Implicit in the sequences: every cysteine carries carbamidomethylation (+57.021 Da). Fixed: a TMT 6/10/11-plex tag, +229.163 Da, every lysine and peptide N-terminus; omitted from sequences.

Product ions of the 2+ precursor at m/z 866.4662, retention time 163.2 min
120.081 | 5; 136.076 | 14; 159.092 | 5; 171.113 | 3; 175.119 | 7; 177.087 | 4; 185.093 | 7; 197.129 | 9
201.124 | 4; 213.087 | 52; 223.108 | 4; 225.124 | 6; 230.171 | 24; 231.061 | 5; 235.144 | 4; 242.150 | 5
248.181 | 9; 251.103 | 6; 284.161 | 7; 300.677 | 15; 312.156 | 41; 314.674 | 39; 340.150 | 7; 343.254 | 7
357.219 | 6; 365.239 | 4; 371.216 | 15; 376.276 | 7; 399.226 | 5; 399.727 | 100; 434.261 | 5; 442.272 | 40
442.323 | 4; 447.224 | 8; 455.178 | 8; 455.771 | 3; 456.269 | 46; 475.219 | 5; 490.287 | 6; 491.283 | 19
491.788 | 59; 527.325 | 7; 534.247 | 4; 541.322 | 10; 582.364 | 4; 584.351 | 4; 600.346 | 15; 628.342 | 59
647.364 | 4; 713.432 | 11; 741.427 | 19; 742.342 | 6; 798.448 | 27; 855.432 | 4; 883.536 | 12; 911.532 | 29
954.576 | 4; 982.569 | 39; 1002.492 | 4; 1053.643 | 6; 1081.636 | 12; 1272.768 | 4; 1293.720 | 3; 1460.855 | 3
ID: GFGHIGIAVPDVYSA - 99%
Chemical formula: C78[13C]4H123N18[15N]O22
Precursor error: -0.9 ppm
Explained intensity: 53%
Backbone bonds with an ion: 11 of 14
From protein: Lactoylglutathione lyase (GLO1, Q04760)
Taxon: Homo sapiens
Measured neutral mass: 1730.918 Da
Peak assignments:
628.34,b4+
491.79,b8++
456.27,b7++
312.16,int(VPD)
982.57,b8+
911.53,b7+
798.45,b6+
230.17,intact tag
741.43,b5+
491.28,b3+
600.35,a4+
136.08,immonium Y
883.54,a7+
1081.64,b9+
713.43,a5+
541.32,b9++
340.15,y3+
1053.64,a9+
120.08,immonium F
434.26,b2+
242.15,int(GIA)
475.22,int(PDVY)
954.58,a8+
647.36,b11++
177.09,y2+
1293.72,b11+

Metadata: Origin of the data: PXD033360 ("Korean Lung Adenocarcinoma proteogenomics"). The sample was obtained from Homo sapiens. Sample conditions: material: lung tissue; clinical group: never-smoker lung adenocarcinoma without EGFR or ALK alteration; extract: tryptic peptides, high-pH reversed-phase fraction, global proteome; fraction: 8. Proteins were cut into peptides with trypsin. Fragment spectra were generated by HCD and measured on Q Exactive.